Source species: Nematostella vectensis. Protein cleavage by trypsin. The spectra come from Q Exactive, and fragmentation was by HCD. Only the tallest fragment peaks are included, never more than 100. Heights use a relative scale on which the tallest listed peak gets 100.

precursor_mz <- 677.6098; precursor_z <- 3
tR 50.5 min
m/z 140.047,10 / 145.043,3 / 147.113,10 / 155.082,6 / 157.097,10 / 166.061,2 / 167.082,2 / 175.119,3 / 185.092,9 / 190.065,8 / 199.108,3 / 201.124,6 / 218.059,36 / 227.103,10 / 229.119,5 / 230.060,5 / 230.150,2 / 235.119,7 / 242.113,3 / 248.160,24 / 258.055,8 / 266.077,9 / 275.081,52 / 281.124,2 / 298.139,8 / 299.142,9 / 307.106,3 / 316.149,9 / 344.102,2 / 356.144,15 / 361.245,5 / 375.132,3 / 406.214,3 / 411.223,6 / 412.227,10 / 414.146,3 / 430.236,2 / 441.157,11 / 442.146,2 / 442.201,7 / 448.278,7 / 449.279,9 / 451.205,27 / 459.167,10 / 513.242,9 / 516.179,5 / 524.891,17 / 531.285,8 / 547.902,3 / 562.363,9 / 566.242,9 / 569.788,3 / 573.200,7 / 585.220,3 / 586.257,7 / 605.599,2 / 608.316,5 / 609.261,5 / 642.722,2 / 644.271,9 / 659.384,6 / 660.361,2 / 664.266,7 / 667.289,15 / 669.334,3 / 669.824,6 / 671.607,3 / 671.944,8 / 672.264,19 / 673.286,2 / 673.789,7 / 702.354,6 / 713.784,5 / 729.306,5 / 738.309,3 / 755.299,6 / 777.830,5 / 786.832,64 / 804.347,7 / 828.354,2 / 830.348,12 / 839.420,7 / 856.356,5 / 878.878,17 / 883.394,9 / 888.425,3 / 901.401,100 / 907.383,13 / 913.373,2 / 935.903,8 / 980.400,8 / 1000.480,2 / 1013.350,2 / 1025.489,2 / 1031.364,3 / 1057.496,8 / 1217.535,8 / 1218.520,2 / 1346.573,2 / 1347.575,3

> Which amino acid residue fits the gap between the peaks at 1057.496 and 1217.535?
Delta = 160.039; match: cysteine (C) with carbamidomethylation (residue mass 160.031).

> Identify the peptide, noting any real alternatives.
C(+57.02)GGPSPEEC(+57.02)GVPHTC(+57.02)C(+57.02)VK [very high]

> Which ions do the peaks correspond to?
147.113	y1
155.082	int(GP)
157.097	int(GV)
167.082	int(PS-H2O)
185.092	int(PS)
190.065	a2
199.108	int(PE-CO)
218.059	b2
227.103	int(PE)
235.119	int(PH)
242.113	int(GPS)
275.081	b3
356.144	int(PEE)
406.214	y3
441.157	b5-H2O
442.201	y7-H2O²⁺
451.205	y7²⁺
459.167	b5
516.179	int(PEEC(+57.02))
566.242	y4
573.200	int(PEEC(+57.02)G)
586.257	y15³⁺
609.261	y10²⁺
667.289	y5
671.607	prec-H2O³⁺
671.944	prec-NH3³⁺
672.264	int(PEEC(+57.02)GV)
673.789	y11²⁺
729.306	y12-H2O²⁺
738.309	y12²⁺
755.299	int(PHTC(+57.02)C(+57.02)V)
777.830	y13-H2O²⁺
786.832	y13²⁺
804.347	y6
830.348	y14²⁺
878.878	y15²⁺
883.394	y7-H2O
901.401	y7
907.383	y16²⁺
935.903	y17²⁺
1000.480	y8
1013.350	b10-H2O
1031.364	b10
1057.496	y9
1217.535	y10
1346.573	y11
1347.575	y11 isotope